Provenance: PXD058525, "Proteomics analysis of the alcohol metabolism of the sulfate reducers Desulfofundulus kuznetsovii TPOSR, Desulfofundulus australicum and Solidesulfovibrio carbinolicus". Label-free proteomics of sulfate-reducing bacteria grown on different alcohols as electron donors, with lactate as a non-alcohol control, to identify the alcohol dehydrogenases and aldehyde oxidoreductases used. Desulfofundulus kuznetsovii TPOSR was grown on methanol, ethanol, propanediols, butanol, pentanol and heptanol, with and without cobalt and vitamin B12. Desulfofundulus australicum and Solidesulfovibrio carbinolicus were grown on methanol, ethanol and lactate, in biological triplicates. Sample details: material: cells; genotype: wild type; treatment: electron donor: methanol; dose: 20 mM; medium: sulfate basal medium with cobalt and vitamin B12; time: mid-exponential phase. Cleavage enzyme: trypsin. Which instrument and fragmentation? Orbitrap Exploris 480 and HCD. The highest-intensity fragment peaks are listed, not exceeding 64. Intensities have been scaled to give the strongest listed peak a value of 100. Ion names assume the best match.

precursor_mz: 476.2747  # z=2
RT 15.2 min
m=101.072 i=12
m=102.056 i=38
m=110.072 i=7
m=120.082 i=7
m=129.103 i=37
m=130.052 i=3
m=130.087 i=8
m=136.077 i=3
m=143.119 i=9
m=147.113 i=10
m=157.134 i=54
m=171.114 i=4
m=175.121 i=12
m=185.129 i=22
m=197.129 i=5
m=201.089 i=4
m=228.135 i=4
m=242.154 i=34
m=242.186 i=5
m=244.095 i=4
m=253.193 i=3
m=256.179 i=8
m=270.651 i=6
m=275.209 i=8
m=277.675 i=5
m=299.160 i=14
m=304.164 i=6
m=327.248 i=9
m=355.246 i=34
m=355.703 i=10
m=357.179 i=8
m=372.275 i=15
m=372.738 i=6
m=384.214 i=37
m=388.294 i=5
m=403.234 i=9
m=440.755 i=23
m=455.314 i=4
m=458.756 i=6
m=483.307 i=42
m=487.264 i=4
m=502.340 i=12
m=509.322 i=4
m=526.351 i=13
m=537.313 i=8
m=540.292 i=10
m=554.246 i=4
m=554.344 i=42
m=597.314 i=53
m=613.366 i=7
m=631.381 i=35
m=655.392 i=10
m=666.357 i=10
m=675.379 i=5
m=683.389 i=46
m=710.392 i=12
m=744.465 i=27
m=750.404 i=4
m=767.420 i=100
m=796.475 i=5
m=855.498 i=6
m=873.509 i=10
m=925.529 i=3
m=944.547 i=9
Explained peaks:
* 175.121 = y1 +R
* 304.164 = y2 +E
* 403.234 = y3 +V
* 540.292 = y4 +H
* 270.651 = y4++
* 597.314 = y5 +G
* 299.160 = y5++
* 710.392 = y6 +L
* 355.703 = y6++
* 767.420 = y7 +G
* 384.214 = y7++
* 440.755 = y8++ +L
* 185.129 = b2 +AL
* 242.154 = b3 +G
* 157.134 = a2
* 143.119 = LG-CO internal
* 171.114 = LG internal
* 228.135 = GLG internal
* 102.056 = E immonium
* 110.072 = H immonium
Peptide: ALGLGHVER (high)
Molecular formula: C41H70N14O12 | Theoretical neutral mass: 950.5298 Da | Matched intensity: 47% | Bonds covered: 8 of 8 | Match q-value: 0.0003 | From protein: Acylneuraminate cytidylyltransferase (C3Y92_20350, A0A4P6HR43) | Precursor neutral mass: 950.535 Da | Residues whose order the peaks leave open: none
Probably mixed in: RVVQAEIENLKK [z=3] - y1 147.113, b2 256.179, y2 275.209, b3 355.246, y3 388.294, b4 483.307, y4 502.340, b5 554.344, y5 631.381, b6 683.389, y6 744.465, b7 796.475, y7 873.509, y8 944.547